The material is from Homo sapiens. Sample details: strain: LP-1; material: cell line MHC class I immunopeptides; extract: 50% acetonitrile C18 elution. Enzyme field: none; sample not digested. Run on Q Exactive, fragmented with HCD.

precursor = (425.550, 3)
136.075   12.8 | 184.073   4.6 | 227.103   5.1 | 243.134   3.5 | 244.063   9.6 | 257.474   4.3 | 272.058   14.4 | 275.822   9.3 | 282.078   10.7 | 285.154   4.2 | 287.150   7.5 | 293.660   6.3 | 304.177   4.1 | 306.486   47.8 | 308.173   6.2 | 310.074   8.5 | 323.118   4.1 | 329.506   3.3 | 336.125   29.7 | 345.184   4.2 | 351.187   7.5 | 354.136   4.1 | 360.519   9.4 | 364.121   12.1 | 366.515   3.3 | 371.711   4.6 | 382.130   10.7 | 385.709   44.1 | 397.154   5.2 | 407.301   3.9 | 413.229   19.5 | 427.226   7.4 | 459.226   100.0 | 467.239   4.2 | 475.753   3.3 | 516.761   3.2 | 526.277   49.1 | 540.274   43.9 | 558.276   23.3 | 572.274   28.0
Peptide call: FRYFRM(+15.99)PEL (high)
PTMs: oxidation on M6
Formula: C60H87N15O14S
Calculated monoisotopic mass: 1273.6278 Da
Explained intensity: 35%
Bond coverage: 5 of 8
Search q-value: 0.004
From protein: Long-chain-fatty-acid--CoA ligase 1 (ACSL1, P33121)
Precursor neutral mass: 1273.628 Da
Stretches of unproven order: F1-R2, F4-R5, P7-E8
Peak identities: 136.075 immonium Y, 243.134 y2-H2O, 287.150 b2-NH3, 304.177 b2, 385.709 b5++, 459.226 b6++, 467.239 b3, 572.274 b8++